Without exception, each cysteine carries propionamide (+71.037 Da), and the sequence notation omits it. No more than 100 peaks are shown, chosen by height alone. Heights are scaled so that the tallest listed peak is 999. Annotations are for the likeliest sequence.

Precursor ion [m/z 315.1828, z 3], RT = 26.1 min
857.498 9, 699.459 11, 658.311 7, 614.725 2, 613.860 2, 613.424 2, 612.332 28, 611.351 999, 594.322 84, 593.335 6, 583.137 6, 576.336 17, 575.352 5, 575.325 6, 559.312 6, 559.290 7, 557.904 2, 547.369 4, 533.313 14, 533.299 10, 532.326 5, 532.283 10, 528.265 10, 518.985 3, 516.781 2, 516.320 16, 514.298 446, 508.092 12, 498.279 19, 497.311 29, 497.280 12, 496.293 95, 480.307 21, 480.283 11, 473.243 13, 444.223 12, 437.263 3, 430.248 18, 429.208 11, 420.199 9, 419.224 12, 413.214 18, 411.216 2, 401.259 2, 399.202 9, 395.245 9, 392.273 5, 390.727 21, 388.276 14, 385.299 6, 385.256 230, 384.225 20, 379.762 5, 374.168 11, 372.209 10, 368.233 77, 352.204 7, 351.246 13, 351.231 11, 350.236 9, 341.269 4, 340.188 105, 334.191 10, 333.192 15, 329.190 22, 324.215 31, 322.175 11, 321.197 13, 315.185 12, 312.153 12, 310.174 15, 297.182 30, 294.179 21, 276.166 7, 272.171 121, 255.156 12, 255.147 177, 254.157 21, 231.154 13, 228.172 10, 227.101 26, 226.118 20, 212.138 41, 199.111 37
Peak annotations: 227.101 int. PE, 255.147 y_2-NH3, 272.171 y_2, 315.185 prec+++, 322.175 int. PEL-H2O, 333.192 b_3, 340.188 int. PEL, 368.233 y_3-NH3, 385.256 y_3, 413.214 b_4-NH3, 430.248 b_4, 496.293 y_4-H2O, 514.298 y_4, 559.290 b_5, 593.335 y_5-H2O, 594.322 y_5-NH3, 611.351 y_5
ID: FGKPELPR
Probability correct: 0.95
Modified residues: none
Molecular formula: C44H70N12O11
Precursor error: -2.3 ppm
Share of listed intensity explained: 75%
Bond coverage: 4 of 7
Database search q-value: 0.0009
Order taken from the database: F1-K3, P7-R8

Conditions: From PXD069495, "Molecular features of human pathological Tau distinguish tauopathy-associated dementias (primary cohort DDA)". The sample material stems from Homo sapiens. Recorded for this sample: material: cerebral cortex; clinical group: chronic traumatic encephalopathy; extract: sarkosyl-insoluble fraction. The protease used was trypsin. Acquisition was done on timsTOF Pro.